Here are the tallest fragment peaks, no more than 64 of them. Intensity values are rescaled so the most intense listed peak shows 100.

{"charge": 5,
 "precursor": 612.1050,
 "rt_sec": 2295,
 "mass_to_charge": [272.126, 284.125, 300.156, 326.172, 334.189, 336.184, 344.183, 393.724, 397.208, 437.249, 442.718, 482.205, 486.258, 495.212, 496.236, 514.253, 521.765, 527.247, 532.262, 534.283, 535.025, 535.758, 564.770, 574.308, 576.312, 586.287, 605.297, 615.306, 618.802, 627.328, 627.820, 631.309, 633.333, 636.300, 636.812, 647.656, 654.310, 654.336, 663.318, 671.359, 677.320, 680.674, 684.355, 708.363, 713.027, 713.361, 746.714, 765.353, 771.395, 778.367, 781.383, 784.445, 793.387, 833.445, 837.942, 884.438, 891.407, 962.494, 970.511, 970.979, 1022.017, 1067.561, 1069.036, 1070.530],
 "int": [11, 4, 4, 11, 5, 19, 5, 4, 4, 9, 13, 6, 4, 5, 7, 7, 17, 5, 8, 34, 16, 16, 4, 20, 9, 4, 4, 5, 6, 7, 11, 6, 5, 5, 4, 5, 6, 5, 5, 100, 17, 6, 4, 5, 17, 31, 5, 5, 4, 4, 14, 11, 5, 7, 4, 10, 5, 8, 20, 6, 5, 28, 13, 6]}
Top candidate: STTLEWTTPVEHIHGNWPGEIPHVYR
Est. probability: 0.99
Mods: none
Precursor mass error: -1.8 ppm
Bonds covered: 14 of 25
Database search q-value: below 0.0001
Precursor neutral mass: 3055.489 Da
Identified fragments: 272.126 is b3-18 | 284.125 is int. PGE | 300.156 is int. TTP | 326.172 is int. PVE | 334.189 is int. PHV | 336.184 is y5(2+) | 344.183 is int. TLE | 397.208 is int. PGEI | 437.249 is y3 | 495.212 is int. HGNW | 514.253 is b5-18 | 532.262 is b5 | 534.283 is y9(2+) | 574.308 is y4 | 576.312 is int. PVEHI | 618.802 is y10-17(2+) | 627.328 is y10(2+) | 647.656 is y16(3+) | 654.336 is y5-17 | 671.359 is y5 | 680.674 is y17(3+) | 684.355 is y11(2+) | 713.027 is y18(3+) | 713.361 is y18(3+) M+1 | 746.714 is y19(3+) | 781.383 is y13(2+) | 784.445 is y6 | 970.511 is y8 | 970.979 is y16(2+) | 1067.561 is y9 | 1069.036 is y18(2+)

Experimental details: The analysed material came from Flavobacterium sp. F52. Sample conditions: strain: DSM2064 (UW101); material: whole cells; medium: minimal A medium with xyloglucan. Digestion of the proteins employed trypsin. Recorded on Orbitrap Fusion.